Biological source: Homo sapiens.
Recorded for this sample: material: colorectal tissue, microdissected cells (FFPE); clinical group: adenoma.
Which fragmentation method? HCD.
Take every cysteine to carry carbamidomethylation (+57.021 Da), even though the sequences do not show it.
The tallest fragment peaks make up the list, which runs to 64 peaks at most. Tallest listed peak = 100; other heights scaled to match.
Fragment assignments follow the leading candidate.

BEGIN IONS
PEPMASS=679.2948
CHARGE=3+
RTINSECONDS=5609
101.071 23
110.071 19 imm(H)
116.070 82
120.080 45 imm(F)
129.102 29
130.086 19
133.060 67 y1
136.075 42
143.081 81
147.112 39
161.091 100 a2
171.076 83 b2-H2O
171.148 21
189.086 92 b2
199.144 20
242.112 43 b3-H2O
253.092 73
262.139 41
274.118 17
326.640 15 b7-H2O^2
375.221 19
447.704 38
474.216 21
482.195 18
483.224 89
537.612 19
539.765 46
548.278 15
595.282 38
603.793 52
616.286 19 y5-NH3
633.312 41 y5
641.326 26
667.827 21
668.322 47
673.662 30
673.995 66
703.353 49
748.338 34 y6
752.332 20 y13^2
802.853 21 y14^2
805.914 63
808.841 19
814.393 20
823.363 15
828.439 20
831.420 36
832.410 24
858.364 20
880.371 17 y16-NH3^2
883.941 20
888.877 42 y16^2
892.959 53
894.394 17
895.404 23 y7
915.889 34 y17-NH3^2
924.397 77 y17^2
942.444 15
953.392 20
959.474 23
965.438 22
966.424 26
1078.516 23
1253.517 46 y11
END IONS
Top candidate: STAGDTHLGGEDFDNRMVN (0.99)
Formula: C82H126N26O33S; Cleavages seen: 9 of 18; Organism: Homo sapiens; Stretches of unproven order: S1-T2, G4-D5, H7-L8, G9-D12, N15-V18